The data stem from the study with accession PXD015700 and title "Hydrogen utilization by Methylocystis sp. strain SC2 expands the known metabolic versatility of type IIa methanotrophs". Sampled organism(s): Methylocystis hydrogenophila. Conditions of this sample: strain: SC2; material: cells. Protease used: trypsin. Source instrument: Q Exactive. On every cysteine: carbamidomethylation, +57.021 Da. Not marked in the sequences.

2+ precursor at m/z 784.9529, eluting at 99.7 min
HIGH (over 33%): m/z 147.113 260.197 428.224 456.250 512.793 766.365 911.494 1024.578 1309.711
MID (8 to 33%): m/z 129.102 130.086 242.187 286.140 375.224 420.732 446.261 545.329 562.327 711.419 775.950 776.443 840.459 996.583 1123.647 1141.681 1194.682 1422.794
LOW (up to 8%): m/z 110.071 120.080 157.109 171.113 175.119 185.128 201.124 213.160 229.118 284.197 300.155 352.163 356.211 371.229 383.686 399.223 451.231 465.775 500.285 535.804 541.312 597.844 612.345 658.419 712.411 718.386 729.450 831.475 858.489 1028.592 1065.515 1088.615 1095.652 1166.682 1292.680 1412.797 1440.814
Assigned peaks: y1 +K (147.113); y2 +L (260.197); y3 +D (375.224); y4 +A (446.261); y5 +V (545.329); y6 +I (658.419); y7 +A (729.450); y8 +E (858.489); y10 +AV (1028.592); y11 +L (1141.681); y14 +GVD (1412.797); b4 (428.224); b5 +L (541.312); b6 +A (612.345); b7 +V (711.419); b7(2+) (356.211); b8 +E (840.459); b8(2+) (420.732); b9 +A (911.494); b9(2+) (456.250); b10 +I (1024.578); b10(2+) (512.793); b11 +V (1123.647); b11(2+) (562.327); b12 +A (1194.682); b12(2+) (597.844); b13 +D (1309.711); b14 +L (1422.794); y1-H2O (129.102); y1-NH3 (130.086); y2-H2O (242.187); b13-NH3 (1292.680); a10 (996.583); a11 (1095.652); a12 (1166.682); parent-H2O(2+) (775.950); parent-NH3(2+) (776.443); internal-AV (171.113); internal-LA (185.128); internal-DL-CO (201.124); internal-IV (213.160); internal-DL (229.118); internal-LAV (284.197); internal-VAD (286.140); internal-DLA (300.155); internal-VDLA (399.223)
Matches: {"RGVDLAVEAIVADLK": 0.99}
PTMs: none
Precursor error: -1.3 ppm
Cleavages seen: 12 of 14
Observed mass: 1567.891 Da